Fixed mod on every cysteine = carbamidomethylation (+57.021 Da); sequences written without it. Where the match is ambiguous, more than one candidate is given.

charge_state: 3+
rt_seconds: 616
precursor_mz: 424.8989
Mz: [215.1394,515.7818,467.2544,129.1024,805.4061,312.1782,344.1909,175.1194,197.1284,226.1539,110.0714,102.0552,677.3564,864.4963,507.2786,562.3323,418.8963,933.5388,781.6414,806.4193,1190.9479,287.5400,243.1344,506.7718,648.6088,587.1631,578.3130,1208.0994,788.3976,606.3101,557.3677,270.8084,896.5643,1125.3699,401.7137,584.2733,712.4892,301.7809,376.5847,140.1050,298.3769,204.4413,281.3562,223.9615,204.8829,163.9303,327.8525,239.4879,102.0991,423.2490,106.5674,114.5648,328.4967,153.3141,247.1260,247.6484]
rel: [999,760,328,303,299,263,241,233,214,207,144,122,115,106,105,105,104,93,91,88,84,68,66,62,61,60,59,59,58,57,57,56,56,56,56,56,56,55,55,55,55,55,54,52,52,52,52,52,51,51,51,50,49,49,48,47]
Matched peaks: 175.1194 (y1 +R), 312.1782 (y2 +H), 805.4061 (y6), 467.2544 (y7++ +K), 515.7818 (y8++ +P), 344.1909 (y8+++), 243.1344 (b2 +EI), 506.7718 (y8-H2O++), 102.0552 (a1), 215.1394 (a2), 418.8963 (precursor-H2O+++), 226.1539 (internal-PK), 110.0714 (H immonium)
First choice: EIPKQDHIHR (confident, 99%)
PTMs: none
Calculated mass: 1271.6735 Da
Bonds covered: 5 of 9
Source protein: V-set and immunoglobulin domain-containing protein 10 (VSIG10, Q8N0Z9)
Location: 493-502
Protein's organism: Homo sapiens
Observed mass: 1271.675 Da
Order not shown by the fragments: E1-I2, Q5-I8

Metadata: Organism of origin: Homo sapiens. Digestion protease: trypsin. Acquired with HCD fragmentation.